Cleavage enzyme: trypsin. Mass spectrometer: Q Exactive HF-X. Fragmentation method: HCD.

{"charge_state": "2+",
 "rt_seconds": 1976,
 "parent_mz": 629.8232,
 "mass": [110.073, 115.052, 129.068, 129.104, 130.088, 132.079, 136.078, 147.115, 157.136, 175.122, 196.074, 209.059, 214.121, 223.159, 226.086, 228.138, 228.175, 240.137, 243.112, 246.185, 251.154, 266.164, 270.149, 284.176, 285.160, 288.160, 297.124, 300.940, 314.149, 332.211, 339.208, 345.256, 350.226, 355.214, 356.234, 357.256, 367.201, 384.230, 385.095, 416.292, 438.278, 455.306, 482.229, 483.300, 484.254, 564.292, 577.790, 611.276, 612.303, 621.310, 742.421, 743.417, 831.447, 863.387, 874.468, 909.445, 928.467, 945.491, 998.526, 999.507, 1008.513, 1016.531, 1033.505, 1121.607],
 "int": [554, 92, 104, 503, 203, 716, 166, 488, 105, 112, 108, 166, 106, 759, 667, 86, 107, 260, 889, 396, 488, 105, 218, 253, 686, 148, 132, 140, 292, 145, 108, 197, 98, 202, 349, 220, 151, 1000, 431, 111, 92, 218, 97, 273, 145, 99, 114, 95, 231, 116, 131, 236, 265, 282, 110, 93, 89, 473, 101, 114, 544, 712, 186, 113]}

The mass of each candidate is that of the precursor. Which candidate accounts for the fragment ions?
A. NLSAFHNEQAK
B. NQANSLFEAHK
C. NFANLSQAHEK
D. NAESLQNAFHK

Answer: B
Match counts for b and y ions: 2 for A, 9 for B, 3 for C and 2 for D.

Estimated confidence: 0.99
Labelled peaks: 243.112 b2 | 1016.531 y9 | 226.086 b2-NH3 | 110.073 H immonium | 129.104 y1-H2O | 147.115 y1 | 945.491 y8 | 314.149 b3 | 831.447 y7 | 284.176 y2 | 130.088 y1-NH3 | 355.214 y3 | 484.254 y4 | 297.124 b3-NH3 | 621.310 parent-NH3²⁺ | 999.507 y9-NH3 | 266.164 y2-H2O | 998.526 y9-H2O | 928.467 y8-NH3